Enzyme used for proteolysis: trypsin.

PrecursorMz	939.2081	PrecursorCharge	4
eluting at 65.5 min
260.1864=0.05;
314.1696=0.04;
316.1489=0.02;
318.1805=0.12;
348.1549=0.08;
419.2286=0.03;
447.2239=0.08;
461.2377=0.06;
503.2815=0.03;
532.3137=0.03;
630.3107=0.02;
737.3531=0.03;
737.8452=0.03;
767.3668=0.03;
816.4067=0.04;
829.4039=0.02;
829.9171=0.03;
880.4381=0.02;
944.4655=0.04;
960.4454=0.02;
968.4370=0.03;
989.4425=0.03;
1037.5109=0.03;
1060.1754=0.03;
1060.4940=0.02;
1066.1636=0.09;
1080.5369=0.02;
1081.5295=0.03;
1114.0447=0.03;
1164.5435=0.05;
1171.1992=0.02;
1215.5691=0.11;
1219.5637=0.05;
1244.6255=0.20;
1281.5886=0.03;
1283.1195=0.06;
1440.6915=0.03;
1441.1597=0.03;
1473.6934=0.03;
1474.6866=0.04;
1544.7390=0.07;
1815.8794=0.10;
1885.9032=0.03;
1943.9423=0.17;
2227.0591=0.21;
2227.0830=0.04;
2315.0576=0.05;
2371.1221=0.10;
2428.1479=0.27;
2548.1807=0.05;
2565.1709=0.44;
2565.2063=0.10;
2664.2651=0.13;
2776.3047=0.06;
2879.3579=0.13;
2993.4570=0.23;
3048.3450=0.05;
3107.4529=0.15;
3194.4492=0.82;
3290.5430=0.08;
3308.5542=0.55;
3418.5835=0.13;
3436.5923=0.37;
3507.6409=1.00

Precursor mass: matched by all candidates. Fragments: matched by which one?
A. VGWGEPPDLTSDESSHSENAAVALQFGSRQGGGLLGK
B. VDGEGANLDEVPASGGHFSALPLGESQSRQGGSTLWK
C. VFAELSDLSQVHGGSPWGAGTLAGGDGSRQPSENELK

It's C: VFAELSDLSQVHGGSPWGAGTLAGGDGSRQPSENELK.

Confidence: 0.99
Fragment assignments: y4 (503.2815), y7 (816.4067), y8 (944.4655), y11 (1244.6255), y14 (1473.6934), y14^2 (737.3531), y15 (1544.7390), y16^2 (829.4039), y18 (1815.8794), y20 (1943.9423), y22 (2227.0830), y22^2 (1114.0447), y24 (2371.1221), y25 (2428.1479), y26 (2565.2063), y26^2 (1283.1195), y27 (2664.2651), y29 (2879.3579), y29^3 (960.4454), y31 (3107.4529), y32 (3194.4492), y34 (3436.5923), y35 (3507.6409), b3 (318.1805), b4 (447.2239), b14 (1440.6915), y26-17 (2548.1807), y33-17 (3290.5430), y34-18 (3418.5835), a4 (419.2286), int. AEL (314.1696), int. LSD (316.1489), int. FAE (348.1549), int. FAEL (461.2377), y14 isotope (1474.6866)